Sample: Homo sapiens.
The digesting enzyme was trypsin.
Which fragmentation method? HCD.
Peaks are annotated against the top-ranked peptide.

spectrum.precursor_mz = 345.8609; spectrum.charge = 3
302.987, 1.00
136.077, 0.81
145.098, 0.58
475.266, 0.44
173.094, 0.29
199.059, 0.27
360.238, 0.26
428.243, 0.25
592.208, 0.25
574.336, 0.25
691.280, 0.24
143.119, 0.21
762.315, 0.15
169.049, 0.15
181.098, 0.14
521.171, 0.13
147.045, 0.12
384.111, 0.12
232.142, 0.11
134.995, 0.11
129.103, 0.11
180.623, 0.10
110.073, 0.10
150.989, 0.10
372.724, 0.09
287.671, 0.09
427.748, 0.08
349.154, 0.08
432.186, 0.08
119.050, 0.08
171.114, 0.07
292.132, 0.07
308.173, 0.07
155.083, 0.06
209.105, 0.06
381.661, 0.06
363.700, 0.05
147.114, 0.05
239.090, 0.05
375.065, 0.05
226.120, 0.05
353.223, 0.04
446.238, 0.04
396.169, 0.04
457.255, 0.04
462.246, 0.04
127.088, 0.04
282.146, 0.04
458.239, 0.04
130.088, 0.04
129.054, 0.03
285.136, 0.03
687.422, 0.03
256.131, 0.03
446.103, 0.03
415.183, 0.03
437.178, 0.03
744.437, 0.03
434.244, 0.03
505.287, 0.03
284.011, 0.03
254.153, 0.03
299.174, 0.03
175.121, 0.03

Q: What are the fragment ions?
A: {"147.114": "y1+ +K", "360.238": "y3+ +GR", "180.623": "y3++", "475.266": "y4+ +D", "574.336": "y5+ +V", "287.671": "y5++", "687.422": "y6+ +L", "744.437": "y7+ +G", "372.724": "y7++", "292.132": "b2+ +YQ", "349.154": "b3+ +G", "129.103": "y1-H2O+", "130.088": "y1-NH3+", "457.255": "y4-H2O+", "458.239": "y4-NH3+", "427.748": "y8-H2O++", "428.243": "y8-NH3++", "299.174": "QGL internal", "136.077": "imm Y"}

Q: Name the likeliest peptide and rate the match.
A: YQGLVDGRK (99%)

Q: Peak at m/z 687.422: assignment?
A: Peak m/z 687.422 -> y6+: the last 6 residues (LVDGRK), charge 1+.

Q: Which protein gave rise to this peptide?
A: Hypermethylated in cancer 2 protein (HIC2, Q96JB3), residues 175 to 183.

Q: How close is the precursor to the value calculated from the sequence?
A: Theoretical m/z 345.8576; mass error +9.6 ppm.